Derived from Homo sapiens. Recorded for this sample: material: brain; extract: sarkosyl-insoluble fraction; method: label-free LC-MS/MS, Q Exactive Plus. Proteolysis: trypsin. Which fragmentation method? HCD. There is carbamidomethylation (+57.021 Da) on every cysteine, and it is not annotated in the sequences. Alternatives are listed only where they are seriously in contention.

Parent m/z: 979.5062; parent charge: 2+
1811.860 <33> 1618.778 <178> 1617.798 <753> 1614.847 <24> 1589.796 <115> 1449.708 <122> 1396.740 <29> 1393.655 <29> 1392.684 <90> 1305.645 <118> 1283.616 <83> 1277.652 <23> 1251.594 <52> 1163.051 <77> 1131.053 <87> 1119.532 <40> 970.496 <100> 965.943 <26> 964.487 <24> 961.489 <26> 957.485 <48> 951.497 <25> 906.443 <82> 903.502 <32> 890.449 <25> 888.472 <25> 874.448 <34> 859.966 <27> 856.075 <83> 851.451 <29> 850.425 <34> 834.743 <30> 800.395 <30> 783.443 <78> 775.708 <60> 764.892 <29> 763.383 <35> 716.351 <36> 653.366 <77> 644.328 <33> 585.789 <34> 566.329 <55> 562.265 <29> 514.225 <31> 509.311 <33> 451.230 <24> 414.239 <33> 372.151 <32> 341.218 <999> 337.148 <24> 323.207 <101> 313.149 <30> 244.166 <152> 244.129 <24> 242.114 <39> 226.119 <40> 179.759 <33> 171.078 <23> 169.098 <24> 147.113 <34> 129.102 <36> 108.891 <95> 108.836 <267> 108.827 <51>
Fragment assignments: 147.113 y1 +K | 244.166 y2 +P | 341.218 y3 +P | 509.311 y5 +PA | 566.329 y6 +G | 653.366 y7 +S | 1396.740 y14 | 859.966 y17++ +PPQ | 888.472 y18++ +G | 337.148 b4 | 562.265 b6 +PQ | 890.449 b9 +ATR | 1119.532 b11 +QT | 1305.645 b13 +SV | 1392.684 b14 +S | 1449.708 b15 +G | 1617.798 b17 +PA | 906.443 b19++ +PP | 129.102 y1-H2O | 323.207 y3-H2O | 851.451 y17-NH3++ | 644.328 b13-H2O++ | 716.351 b15-H2O++ | 764.892 b16-H2O++ | 800.395 b17-H2O++ | 1277.652 a13 | 1589.796 a17 | 970.496 parent-H2O++ | 169.098 internal PA | 226.119 internal PQ | 242.114 internal SGP | 244.129 internal VSG | 313.149 internal SGPA
Hits:
* (-17.03)-QAGPPQATRQTSVSGPAPPK (prob. 0.99)
Calculated mass: 1957.0017 Da
Error: -2.0 ppm
Matched intensity: 66%
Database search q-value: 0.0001
Source protein: Synapsin-1 (SYN1, P17600)
Location: 557-576
Organism: Homo sapiens